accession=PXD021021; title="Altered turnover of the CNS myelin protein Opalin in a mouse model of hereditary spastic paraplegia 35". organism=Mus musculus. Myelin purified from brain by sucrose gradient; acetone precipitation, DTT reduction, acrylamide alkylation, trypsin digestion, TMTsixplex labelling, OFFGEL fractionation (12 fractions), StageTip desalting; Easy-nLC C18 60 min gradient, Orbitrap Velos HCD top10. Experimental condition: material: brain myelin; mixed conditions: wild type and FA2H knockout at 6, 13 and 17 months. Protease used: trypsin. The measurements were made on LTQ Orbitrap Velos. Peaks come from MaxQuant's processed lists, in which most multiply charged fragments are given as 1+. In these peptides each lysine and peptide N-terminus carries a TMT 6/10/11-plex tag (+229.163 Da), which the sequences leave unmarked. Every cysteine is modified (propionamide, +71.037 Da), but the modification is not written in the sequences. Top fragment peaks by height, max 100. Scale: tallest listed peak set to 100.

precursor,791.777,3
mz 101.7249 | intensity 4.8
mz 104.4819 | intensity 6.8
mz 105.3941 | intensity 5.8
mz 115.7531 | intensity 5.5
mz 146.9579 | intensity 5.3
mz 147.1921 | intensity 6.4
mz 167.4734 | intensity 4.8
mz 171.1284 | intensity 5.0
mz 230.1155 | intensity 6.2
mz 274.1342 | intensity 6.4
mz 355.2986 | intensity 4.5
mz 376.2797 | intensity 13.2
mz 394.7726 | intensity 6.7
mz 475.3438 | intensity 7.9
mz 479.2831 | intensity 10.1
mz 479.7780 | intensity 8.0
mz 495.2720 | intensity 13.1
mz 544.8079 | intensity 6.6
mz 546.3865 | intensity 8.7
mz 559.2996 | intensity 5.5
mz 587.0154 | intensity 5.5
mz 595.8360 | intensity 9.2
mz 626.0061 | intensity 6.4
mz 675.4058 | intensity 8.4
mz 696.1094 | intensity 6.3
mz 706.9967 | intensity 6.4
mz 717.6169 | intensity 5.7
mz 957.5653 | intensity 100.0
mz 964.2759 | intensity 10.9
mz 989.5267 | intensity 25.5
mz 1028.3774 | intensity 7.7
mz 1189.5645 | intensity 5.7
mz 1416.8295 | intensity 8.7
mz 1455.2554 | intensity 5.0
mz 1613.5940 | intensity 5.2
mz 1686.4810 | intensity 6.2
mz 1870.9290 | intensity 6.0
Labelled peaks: 376.2797 = y1; 475.3438 = y2; 546.3865 = y3; 957.5653 = y7; 479.2831 = y7++; 675.4058 = b4; 989.5267 = b7; 230.1155 = int TQ
Matches:
1. QFVAQGEVTQVPDAQAVK 90%
Mods: only the fixed ones
Matched intensity: 49%
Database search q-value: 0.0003
Source protein: Leucine-rich repeat LGI family member 3 (Lgi3, Q8K406)